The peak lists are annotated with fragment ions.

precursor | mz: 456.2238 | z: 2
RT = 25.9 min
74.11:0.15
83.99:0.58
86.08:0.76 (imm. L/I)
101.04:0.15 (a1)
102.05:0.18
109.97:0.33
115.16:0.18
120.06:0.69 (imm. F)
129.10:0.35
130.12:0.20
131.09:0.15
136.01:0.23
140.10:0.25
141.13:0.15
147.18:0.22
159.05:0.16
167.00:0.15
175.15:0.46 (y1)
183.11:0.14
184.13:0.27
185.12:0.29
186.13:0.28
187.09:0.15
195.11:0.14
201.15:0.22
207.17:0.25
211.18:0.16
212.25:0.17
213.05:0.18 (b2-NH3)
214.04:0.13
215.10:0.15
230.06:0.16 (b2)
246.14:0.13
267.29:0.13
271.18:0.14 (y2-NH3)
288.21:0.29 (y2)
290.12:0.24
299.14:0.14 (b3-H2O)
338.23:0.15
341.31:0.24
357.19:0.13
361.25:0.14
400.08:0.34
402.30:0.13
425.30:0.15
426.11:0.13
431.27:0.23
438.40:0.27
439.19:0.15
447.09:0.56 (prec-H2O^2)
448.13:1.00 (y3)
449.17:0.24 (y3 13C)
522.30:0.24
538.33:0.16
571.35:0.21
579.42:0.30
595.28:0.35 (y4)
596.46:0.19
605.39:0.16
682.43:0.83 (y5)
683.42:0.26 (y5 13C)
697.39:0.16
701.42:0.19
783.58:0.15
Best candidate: QTSFC(cam)LR
Posterior probability: 0.99
Chemical formula: C38H62N12O12S
Monoisotopic mass: 910.4331 Da
Error: -0.0 ppm
Share of listed intensity explained: 38%
Bonds covered: 5 of 6
Precursor neutral mass: 910.433 Da
Order not shown by the fragments: Q1-T2

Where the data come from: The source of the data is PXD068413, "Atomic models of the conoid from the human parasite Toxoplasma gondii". In terms of species, the sample is from Toxoplasma gondii. Protease: trypsin. Recorded on Orbitrap Eclipse. Fragment masses are of low resolution, good to about 0.5 m/z.